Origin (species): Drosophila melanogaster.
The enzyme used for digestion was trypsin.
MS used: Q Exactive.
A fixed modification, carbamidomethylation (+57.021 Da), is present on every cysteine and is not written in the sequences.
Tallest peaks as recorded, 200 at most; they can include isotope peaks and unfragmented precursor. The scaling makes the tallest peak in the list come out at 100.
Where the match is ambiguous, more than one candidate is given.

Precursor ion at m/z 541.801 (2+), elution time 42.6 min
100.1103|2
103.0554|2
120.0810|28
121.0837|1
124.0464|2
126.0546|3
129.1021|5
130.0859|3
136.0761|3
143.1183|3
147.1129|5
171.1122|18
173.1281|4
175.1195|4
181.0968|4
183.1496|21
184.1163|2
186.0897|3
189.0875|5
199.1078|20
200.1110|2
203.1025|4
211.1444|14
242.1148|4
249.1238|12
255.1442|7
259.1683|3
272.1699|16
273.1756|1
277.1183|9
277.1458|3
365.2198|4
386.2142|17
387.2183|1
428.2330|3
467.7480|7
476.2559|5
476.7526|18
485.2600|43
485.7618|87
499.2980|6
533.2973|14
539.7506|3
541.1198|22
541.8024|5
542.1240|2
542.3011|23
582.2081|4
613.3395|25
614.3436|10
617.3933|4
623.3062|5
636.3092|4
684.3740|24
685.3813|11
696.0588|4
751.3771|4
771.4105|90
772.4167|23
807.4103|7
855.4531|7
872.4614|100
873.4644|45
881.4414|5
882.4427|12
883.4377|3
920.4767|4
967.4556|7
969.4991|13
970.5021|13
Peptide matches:
  LPTSANINPR, probability 99%
Modifications: none
Molecular formula: C46H79N15O15
Monoisotopic mass: 1081.5880 Da
Protein: Dynein axonemal heavy chain 2 (kl-2, Q5LJP0)
Position in protein: 1189-1198
Observed mass: 1081.587 Da
Stretches of unproven order: none
What each peak is:
175.1195	y1
272.1699	y2
386.2142	y3
499.2980	y4
613.3395	y5
684.3740	y6
771.4105	y7
872.4614	y8
969.4991	y9
485.2600	y9^2
211.1444	b2
255.1442	y2-NH3
476.2559	y9-H2O^2
476.7526	y9-NH3^2
183.1496	a2
533.2973	parent-NH3^2
541.8024	parent^2
171.1122	int PT-CO
181.0968	int PT-H2O
189.0875	int TS
199.1078	int PT
200.1110	int PT M+1
273.1756	y2 M+1
387.2183	y3 M+1
614.3436	y5 M+1
685.3813	y6 M+1
772.4167	y7 M+1
873.4644	y8 M+1
970.5021	y9 M+1